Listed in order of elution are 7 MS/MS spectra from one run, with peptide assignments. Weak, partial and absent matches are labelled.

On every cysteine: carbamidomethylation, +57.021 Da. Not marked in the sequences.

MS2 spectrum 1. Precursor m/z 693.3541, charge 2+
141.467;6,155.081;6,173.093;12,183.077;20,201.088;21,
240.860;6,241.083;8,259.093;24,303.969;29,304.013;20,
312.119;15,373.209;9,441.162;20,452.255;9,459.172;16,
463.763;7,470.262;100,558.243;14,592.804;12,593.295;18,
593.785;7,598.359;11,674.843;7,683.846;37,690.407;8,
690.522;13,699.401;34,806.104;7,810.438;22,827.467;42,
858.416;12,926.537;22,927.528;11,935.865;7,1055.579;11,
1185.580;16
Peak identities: 373.209 [y(3)], 470.262 [y(4)], 598.359 [y(5)], 699.401 [y(6)], 827.467 [y(7)], 926.537 [y(8)], 463.763 [y(8) 2+], 1055.579 [y(9)], 592.804 [y(10) 2+], 201.088 [b(2)], 459.172 [b(4)], 558.243 [b(5)], 452.255 [y(4)-H2O], 810.438 [y(7)-NH3], 183.077 [b(2)-H2O], 312.119 [b(3)-H2O], 441.162 [b(4)-H2O], 173.093 [a(2)], 683.846 [p-H2O 2+], 241.083 [internal EE-H2O], 259.093 [internal EE]
Likeliest peptide: EAEEVQTKPPEK selected as M+1
Chance of being right: 0.99
Alternative assignments: n/a
PTMs: none
Protein match: Artiodactyl-specific sub-telomeric protein (LOC508098, B3VNC2)

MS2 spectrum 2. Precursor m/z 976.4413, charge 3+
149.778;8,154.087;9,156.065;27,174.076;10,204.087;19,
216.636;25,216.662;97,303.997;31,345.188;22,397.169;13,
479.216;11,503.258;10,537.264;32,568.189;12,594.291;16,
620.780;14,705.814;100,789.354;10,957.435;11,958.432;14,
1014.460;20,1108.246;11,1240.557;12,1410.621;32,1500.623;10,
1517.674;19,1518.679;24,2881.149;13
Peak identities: 345.188 [y(3)], 503.258 [y(5)], 789.354 [y(8)], 957.435 [y(10)], 479.216 [y(10) 2+], 1014.460 [y(11)], 1240.557 [y(13)], 620.780 [y(13) 2+], 1410.621 [y(15)], 705.814 [y(15) 2+], 537.264 [b(6)], 594.291 [b(7)], 1517.674 [b(17)], 397.169 [internal EP(ox)GP], 1518.679 [b(17) isotope]
Likeliest peptide: GP(ox)P(ox)GPVGP(ox)P(ox)GSNGPVGEP(ox)GPEGPAGNDGTP(ox)GR
Chance of being right: 0.10
Alternative assignments: GPP(ox)GP(ox)VGP(ox)P(ox)GSNGPVGEP(ox)GPEGPAGNDGTP(ox)GR, probability 0.10; GP(ox)P(ox)GPVGPP(ox)GSNGP(ox)VGEP(ox)GPEGPAGNDGTP(ox)GR, probability 0.10
The site of the modification is ambiguous.

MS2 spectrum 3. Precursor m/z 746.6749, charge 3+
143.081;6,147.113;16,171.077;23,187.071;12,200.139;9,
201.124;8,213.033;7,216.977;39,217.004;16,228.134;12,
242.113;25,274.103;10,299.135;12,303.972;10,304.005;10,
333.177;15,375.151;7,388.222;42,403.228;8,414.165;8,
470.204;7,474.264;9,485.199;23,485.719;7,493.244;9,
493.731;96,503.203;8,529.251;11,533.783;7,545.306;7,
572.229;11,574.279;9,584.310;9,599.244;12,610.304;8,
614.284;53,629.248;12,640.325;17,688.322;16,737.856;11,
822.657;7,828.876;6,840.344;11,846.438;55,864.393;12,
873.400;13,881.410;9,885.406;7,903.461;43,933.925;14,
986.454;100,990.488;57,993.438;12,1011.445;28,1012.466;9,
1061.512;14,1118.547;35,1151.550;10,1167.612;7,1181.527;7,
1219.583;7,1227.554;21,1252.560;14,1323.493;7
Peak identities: 147.113 [y(1)], 388.222 [y(4)], 574.279 [y(6)], 688.322 [y(7)], 873.400 [y(9)], 986.454 [y(10)], 493.731 [y(10) 2+], 529.251 [y(11) 2+], 1227.554 [y(13)], 614.284 [y(13) 2+], 828.876 [y(18) 2+], 885.406 [y(19) 2+], 933.925 [y(20) 2+], 187.071 [b(2)], 864.393 [b(10)], 1011.445 [b(11)], 1181.527 [b(13)], 1252.560 [b(14)], 200.139 [y(2)-H2O], 201.124 [y(2)-NH3], 993.438 [b(11)-H2O], 143.081 [internal P(ox)G-CO], 171.077 [internal P(ox)G], 242.113 [internal P(ox)GA], 299.135 [internal P(ox)GQ], 414.165 [internal NGEP(ox)], 493.244 [internal PP(ox)GPAG], 599.244 [internal P(ox)GQNGE]
Likeliest peptide: GEQGPP(ox)GPAGFP(ox)GAP(ox)GQNGEP(ox)GAK
Chance of being right: 0.65
Alternative assignments: n/a

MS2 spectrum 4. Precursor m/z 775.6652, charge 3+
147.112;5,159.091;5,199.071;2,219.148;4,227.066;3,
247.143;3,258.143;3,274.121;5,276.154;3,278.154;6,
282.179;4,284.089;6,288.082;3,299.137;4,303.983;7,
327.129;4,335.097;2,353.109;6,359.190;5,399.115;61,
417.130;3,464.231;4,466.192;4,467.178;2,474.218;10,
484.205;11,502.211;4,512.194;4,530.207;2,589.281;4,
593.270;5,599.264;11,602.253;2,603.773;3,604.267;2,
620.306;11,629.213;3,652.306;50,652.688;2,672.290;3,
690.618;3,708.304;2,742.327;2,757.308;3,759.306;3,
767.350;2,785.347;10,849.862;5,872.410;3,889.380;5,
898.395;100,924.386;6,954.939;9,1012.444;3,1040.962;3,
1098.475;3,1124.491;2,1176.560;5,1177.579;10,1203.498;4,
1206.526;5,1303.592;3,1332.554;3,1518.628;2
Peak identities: 147.112 [y(1)], 278.154 [y(2)], 464.231 [y(3)], 593.270 [y(4)], 708.304 [y(5)], 924.386 [y(7)], 1124.491 [y(9)], 785.347 [y(13) 2+], 849.862 [y(14) 2+], 898.395 [y(15) 2+], 954.939 [y(16) 2+], 1012.444 [y(17) 2+], 1040.962 [y(18) 2+], 1098.475 [y(19) 2+], 417.130 [b(4)], 530.207 [b(5)], 889.380 [y(15)-H2O 2+], 227.066 [b(2)-H2O], 284.089 [b(3)-H2O], 399.115 [b(4)-H2O], 512.194 [b(5)-H2O], 502.211 [a(5)], 288.082 [internal N(deam)GD], 159.091 [immonium W]
Likeliest peptide: EN(deam)GDLPESSRDSLSEDEWMK
Chance of being right: 0.98
Alternative assignments: n/a
PTMs: deamidation on N2
Protein match: Secretogranin-2 (SCG2, P20616)

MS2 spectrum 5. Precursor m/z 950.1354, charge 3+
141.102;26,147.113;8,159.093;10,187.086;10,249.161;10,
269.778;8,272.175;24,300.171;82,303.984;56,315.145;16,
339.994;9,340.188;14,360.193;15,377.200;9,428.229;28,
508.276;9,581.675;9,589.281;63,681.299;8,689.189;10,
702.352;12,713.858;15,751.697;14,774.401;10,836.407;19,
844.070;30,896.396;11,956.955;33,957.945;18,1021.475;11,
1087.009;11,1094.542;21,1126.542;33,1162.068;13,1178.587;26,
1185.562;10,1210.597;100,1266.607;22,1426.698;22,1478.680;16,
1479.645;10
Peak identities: 147.113 [y(1)], 377.200 [y(3)], 896.396 [y(8)], 1266.607 [y(12)], 1478.680 [y(14)], 956.955 [y(18) 2+], 1021.475 [y(19) 2+], 1126.542 [y(21) 2+], 1162.068 [y(22) 2+], 1210.597 [y(23) 2+], 300.171 [b(2)], 428.229 [b(3)], 589.281 [y(11)-H2O 2+], 1094.542 [y(21)-CH4SO 2+], 1178.587 [y(23)-CH4SO 2+], 272.175 [a(2)], 315.145 [internal WQ], 340.188 [internal PLE], 508.276 [internal PAPLE], 159.093 [immonium W]
Likeliest peptide: LWQPAPLEPLSHPDAGLESM(ox)VGEETK selected as M+1
Chance of being right: 0.90
Alternative assignments: n/a
PTMs: oxidation on M20
Protein match: Sorting nexin-4 (SNX4, A1A4L0)

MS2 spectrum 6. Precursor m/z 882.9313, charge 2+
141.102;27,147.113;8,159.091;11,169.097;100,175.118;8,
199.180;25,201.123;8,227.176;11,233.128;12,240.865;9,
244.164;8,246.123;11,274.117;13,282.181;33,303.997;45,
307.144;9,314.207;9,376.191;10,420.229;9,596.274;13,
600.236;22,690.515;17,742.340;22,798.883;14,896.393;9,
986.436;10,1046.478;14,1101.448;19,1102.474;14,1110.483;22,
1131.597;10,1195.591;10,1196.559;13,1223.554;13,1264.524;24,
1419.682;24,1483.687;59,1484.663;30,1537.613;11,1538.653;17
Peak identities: 147.113 [y(1)], 307.144 [y(2)], 420.229 [y(3)], 896.393 [y(7)], 1110.483 [y(9)], 1223.554 [y(10)], 1483.687 [y(12)], 742.340 [y(12) 2+], 798.883 [y(13) 2+], 169.097 [b(2)], 282.181 [b(3)], 1046.478 [y(9)-CH4SO], 1419.682 [y(12)-CH4SO], 141.102 [a(2)]
Likeliest peptide: PALPYLDVDM(ox)VDICK
Chance of being right: 0.99
Alternative assignments: n/a
PTMs: oxidation on M10
Protein match: COP9 signalosome complex subunit 3 (COPS3, A6H7B5)

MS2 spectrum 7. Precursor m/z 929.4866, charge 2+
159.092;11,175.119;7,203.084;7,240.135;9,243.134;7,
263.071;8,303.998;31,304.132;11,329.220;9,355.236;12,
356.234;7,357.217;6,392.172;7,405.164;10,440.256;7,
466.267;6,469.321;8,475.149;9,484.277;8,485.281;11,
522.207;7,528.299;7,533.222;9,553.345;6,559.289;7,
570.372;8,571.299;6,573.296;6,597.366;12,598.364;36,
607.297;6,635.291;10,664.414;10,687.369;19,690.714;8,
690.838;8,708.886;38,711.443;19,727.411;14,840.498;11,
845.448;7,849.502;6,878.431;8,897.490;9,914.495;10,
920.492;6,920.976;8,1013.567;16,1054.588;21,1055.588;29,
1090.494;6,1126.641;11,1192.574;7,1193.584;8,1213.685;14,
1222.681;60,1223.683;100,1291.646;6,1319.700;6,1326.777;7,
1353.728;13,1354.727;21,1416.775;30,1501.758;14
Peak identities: 175.119 [y(1)], 1054.588 [y(9)], 1222.681 [y(11)], 1353.728 [y(12)], 357.217 [b(4)], 635.291 [b(6)], 240.135 [b(3)-H2O], 329.220 [a(4)], 607.297 [a(6)], 1055.588 [y(9) isotope], 1223.683 [y(11) isotope], 1354.727 [y(12) isotope]
Likeliest peptide: LSGVM(ox)MPAPIQDLEALR selected as M+1
Chance of being right: 0.80
Alternative assignments: n/a

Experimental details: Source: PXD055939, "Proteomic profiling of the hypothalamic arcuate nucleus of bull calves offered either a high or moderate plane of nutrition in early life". This one is from Bos taurus. The study asks how a high versus moderate plane of nutrition from 2 to 12 weeks of age affects the proteome of the hypothalamic arcuate nucleus in dairy bull calves, in the context of earlier reproductive development. Arcuate nucleus tissue was collected at 12 weeks of age from calves in both diet groups and analysed by label-free proteomics, alongside miRNA and mRNA sequencing. Experimental condition: material: hypothalamic arcuate nucleus. Protein digestion was performed with trypsin. The instrument was Q Exactive HF, and the fragmentation method was HCD.